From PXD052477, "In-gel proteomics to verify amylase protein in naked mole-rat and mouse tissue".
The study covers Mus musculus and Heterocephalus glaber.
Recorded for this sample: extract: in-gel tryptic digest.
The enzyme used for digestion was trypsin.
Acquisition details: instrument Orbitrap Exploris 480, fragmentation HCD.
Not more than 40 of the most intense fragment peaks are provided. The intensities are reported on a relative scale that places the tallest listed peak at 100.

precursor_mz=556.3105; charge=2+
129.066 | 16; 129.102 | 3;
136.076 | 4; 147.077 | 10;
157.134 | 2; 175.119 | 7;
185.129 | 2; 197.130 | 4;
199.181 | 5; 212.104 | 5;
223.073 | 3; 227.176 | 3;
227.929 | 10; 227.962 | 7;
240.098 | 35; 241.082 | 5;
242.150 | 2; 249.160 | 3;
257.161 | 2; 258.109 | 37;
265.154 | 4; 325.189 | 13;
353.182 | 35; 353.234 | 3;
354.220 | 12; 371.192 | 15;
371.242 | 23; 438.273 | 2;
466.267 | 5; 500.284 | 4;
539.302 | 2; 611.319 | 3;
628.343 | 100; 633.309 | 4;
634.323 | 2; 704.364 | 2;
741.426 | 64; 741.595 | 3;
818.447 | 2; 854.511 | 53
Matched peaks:
y1	175.119
y3	371.242
y4	500.284
y6	628.343
y7	741.426
y8	854.511
b2	258.109
b3	371.192
y2-17	257.161
y6-17	611.319
b2-18	240.098
b2-17	241.082
b3-18	353.182
b4-18	466.267
AG internal	129.066
LA-28 internal	157.134
LA internal	185.129
PV internal	197.130
LL-28 internal	199.181
LL internal	227.176
QL internal	242.150
Potential peptides:
1. EQLLAGEPVR (99%)
PTMs: none
Molecular formula: C48H82N14O16
Calculated monoisotopic mass: 1110.6033 Da
Matched intensity: 82%
Order not shown by the fragments: E1-Q2, A5-G6, P8-V9